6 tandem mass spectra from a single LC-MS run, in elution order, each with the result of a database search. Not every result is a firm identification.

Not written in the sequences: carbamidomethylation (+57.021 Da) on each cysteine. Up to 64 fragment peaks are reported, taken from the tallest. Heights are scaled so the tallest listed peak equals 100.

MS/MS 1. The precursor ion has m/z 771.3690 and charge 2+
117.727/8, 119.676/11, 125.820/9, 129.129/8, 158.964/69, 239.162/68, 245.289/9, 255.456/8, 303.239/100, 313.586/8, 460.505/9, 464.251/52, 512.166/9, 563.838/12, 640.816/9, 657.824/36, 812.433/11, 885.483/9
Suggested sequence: EEEGGNLGYKPGYK via the M+1 peak
ID confidence: 60%
Runners-up: none of these [40%]
Assignments: y4 = 464.251 | y7 = 812.433

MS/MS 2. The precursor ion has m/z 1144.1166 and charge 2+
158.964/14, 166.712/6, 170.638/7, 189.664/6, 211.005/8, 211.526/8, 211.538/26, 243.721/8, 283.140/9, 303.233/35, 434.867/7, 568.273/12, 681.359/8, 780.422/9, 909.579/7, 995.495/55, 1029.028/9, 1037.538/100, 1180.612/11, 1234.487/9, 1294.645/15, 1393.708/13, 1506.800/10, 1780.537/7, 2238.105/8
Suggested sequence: LVPGQGEVIVNGKPGEIYFNR via the M+1 peak
ID confidence: 90%
Chemical formula: C104H164N28O30; Backbone bonds with an ion: 7 of 20; Organism: Synechocystis sp.
Assignments: int PGQ = 283.140 | int PGQGEV = 568.273 | b7 = 681.359 | b8 = 780.422 | y8 = 995.495 | y19-NH3++ = 1029.028 | y19++ = 1037.538 | y10 = 1180.612 | y11 = 1294.645 | y12 = 1393.708 | y13 = 1506.800

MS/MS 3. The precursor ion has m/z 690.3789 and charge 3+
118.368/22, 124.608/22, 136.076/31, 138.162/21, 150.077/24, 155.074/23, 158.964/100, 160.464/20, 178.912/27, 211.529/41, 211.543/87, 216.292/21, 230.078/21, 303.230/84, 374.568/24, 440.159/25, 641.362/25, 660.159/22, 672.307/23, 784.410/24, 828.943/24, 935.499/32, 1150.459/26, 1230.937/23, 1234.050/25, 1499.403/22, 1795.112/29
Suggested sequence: DNPKPALAQIAYQQGAAIAK via the M+1 peak
ID confidence: 45%
Runners-up: none of these [55%]
Assignments: imm(Y) = 136.076 | b2 = 230.078 | y7-NH3 = 641.362 | b9 = 935.499

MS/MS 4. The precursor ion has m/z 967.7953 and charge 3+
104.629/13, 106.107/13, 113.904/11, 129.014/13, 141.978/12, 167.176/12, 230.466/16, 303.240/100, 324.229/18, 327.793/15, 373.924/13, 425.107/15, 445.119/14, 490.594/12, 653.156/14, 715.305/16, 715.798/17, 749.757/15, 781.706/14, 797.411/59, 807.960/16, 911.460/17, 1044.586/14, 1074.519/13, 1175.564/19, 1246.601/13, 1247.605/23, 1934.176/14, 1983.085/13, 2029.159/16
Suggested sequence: EGM(+15.99)SFQHPCQPLLIATYNPEEGPLR via the M+1 peak
ID confidence: 60%
Runners-up: none of these [40%]
Assignments: int PLL = 324.229 | y7 = 797.411 | y8 = 911.460 | y9 = 1074.519 | y10 = 1175.564 | y11 = 1246.601 | y11 iso1 = 1247.605

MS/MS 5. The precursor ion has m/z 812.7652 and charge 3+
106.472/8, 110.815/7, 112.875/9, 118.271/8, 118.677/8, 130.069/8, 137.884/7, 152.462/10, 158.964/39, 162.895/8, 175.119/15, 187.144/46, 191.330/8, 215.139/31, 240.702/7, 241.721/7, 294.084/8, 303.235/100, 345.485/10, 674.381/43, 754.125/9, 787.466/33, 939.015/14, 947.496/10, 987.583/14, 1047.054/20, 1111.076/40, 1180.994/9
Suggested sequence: TLESEGVGRPSTYASIIGTIIDR via the M+1 peak
ID confidence: 60%
Runners-up: none of these [40%]
Assignments: y1 = 175.119 | a2 = 187.144 | b2 = 215.139 | y6 = 674.381 | y7 = 787.466 | y9 = 987.583 | y21++ = 1111.076

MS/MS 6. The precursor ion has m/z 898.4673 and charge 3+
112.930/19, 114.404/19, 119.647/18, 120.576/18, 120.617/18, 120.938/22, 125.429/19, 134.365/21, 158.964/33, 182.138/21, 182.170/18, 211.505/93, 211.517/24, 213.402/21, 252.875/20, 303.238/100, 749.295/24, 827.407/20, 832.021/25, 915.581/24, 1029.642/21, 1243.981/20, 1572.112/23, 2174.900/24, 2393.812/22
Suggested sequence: ALAGQEAWSPM(+15.99)EEFLTGTTAILVLK via the M+1 peak
ID confidence: 50%
Runners-up: none of these [50%]
Assignments: b8 = 827.407 | y9 = 915.581

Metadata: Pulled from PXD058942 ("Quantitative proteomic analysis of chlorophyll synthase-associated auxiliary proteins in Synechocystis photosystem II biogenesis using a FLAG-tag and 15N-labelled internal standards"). Sample: Synechocystis sp. PCC 6803. The sample: strain: FLAG-ChlG/ΔchlG/ΔhliC; genotype: FLAG-tagged ChlG, chlG deletion, hliC knockout; material: thylakoid membranes; treatment: high light (300 µmol photons m-2 s-1); time: 2 h high light; medium: BG11; extract: anti-FLAG pulldown of FLAG-ChlG complexes. Peptides were generated by digestion with trypsin. MS used: Q Exactive HF.